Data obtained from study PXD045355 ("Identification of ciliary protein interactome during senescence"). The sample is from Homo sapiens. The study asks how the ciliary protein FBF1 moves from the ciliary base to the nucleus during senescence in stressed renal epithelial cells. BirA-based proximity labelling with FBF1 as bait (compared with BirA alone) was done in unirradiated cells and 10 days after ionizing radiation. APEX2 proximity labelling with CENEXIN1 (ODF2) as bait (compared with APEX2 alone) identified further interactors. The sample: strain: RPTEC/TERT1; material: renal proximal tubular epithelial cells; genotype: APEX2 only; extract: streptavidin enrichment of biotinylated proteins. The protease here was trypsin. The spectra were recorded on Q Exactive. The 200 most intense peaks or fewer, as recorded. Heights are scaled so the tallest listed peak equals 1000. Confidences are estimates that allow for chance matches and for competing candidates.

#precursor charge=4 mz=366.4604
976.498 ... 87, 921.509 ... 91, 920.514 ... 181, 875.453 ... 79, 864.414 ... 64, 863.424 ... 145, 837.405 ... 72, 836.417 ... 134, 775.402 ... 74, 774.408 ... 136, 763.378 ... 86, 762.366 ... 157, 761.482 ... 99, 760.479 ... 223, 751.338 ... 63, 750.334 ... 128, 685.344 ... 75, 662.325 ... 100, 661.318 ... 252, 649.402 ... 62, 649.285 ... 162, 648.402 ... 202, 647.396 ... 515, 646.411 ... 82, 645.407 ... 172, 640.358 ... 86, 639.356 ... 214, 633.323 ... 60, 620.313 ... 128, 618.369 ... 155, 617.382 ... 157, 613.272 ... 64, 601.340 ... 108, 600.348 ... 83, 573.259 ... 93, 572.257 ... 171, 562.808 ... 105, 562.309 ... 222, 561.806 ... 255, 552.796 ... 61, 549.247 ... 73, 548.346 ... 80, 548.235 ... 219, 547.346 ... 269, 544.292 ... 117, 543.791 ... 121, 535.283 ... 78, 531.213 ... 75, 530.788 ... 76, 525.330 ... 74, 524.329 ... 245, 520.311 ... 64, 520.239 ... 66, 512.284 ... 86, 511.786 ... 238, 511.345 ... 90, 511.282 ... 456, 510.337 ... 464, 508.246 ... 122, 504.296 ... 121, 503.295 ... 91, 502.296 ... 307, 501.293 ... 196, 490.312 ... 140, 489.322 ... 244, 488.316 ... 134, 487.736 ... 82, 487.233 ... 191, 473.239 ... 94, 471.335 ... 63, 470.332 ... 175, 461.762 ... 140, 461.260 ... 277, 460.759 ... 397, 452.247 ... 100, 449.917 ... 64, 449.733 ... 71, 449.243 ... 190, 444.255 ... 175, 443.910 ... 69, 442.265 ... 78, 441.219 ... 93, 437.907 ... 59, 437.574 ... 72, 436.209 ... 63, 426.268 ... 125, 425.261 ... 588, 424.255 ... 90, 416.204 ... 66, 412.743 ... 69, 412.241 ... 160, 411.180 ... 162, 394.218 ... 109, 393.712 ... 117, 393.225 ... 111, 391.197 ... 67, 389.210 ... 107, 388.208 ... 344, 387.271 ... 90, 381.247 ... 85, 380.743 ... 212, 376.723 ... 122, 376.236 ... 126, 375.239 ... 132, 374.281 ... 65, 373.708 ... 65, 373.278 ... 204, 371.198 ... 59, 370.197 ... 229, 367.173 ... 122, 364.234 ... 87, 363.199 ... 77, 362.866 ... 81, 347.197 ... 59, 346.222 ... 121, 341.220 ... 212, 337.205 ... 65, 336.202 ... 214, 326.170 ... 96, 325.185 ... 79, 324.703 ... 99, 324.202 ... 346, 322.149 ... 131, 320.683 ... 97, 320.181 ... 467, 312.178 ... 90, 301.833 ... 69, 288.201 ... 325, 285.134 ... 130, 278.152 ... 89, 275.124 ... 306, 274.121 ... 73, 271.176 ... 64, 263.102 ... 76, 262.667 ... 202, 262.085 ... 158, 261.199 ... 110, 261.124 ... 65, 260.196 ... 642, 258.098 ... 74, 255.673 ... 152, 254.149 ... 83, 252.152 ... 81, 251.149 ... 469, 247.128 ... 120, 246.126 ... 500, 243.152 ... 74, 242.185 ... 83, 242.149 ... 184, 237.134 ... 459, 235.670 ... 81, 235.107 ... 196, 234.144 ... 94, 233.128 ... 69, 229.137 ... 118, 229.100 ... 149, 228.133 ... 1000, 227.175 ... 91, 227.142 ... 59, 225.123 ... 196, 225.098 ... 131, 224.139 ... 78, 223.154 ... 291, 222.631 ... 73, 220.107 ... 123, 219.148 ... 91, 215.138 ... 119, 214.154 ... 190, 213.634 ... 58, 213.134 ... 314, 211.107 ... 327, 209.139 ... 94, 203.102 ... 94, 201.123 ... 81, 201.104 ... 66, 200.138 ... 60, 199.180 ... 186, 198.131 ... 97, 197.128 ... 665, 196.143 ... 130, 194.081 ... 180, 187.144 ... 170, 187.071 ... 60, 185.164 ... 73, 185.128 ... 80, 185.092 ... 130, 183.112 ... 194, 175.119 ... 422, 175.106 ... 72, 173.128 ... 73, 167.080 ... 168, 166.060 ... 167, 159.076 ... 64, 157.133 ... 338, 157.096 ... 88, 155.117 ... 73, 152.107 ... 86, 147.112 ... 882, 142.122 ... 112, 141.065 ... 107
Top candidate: VQLTTC(cam)IHHIIK [very strong, 99%]
Modified residues: carbamidomethylation on C6; Elemental formula: C65H111N19O17S; Monoisotopic mass: 1461.8126 Da; Backbone bonds with an ion: 10 of 11; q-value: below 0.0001; Protein: Importin-7 (IPO7, O95373); Position in protein: 108-119; Residues the ladder does not order: V1-Q2
Assignments:
- y1, 147.112
- y3(2+), 187.144
- a2, 200.138
- b2-NH3, 211.107
- b2, 228.133
- b2 isotope, 229.137
- y2-H2O, 242.185
- y4(2+), 255.673
- y2, 260.196
- y2 isotope, 261.199
- y5(2+), 324.202
- y5(2+) isotope, 324.703
- b3, 341.220
- internal-HII, 364.234
- y3, 373.278
- y3 isotope, 374.281
- y6(2+), 380.743
- y6(2+) isotope, 381.247
- internal-IHH, 388.208
- internal-IHH isotope, 389.210
- internal-C(cam)IH, 411.180
- b4-H2O, 424.255
- b4, 442.265
- y7-NH3(2+), 452.247
- y7(2+), 460.759
- y7(2+) isotope, 461.260
- y7(2+) 2nd isotope, 461.762
- internal-IHHI, 501.293
- y4, 510.337
- y8(2+), 511.282
- y4 isotope, 511.345
- y8(2+) isotope, 511.786
- y8(2+) 2nd isotope, 512.284
- internal-C(cam)IHH, 548.235
- y9-H2O(2+), 552.796
- y9(2+), 561.806
- y9(2+) isotope, 562.309
- y9(2+) 2nd isotope, 562.808
- y5, 647.396
- y5 isotope, 648.402
- y5 2nd isotope, 649.402
- y6, 760.479
- y6 isotope, 761.482
- y7, 920.514
- y7 isotope, 921.509